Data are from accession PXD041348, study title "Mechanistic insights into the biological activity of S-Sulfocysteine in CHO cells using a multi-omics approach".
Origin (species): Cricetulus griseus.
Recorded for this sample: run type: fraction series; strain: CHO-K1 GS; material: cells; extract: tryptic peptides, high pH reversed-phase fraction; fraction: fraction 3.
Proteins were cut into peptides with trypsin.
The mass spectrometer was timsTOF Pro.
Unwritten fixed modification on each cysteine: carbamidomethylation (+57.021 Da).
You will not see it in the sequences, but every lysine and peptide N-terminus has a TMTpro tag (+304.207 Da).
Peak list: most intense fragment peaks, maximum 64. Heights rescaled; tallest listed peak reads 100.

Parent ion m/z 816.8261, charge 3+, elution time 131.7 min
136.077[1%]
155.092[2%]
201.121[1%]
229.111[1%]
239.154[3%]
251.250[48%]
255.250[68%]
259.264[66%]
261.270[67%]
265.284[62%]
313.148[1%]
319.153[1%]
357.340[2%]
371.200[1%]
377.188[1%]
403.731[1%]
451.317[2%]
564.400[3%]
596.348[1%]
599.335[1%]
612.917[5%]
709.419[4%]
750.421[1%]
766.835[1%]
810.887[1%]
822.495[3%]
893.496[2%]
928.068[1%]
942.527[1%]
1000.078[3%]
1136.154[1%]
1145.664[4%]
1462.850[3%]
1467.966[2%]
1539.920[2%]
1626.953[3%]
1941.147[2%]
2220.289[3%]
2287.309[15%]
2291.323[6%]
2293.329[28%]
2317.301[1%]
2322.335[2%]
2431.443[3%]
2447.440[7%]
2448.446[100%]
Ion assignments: y1 = 451.317, y2 = 564.400, b3 = 596.348, y5 2+ = 612.917, b4 = 709.419, b5 = 822.495, b11 2+ = 893.496, y8 = 1539.920, y9 = 1626.953, precursor = 2448.446
Assignment: GFSLLSAEDKEVLK
Confidence in the match: 0.90
Next best: none found
Modified residues: only the fixed ones
Calculated mass: 2447.4457 Da
Mass error: +4.4 ppm
Explained intensity: 23%
Cleavages seen: 8 of 13
Precursor neutral mass: 2447.456 Da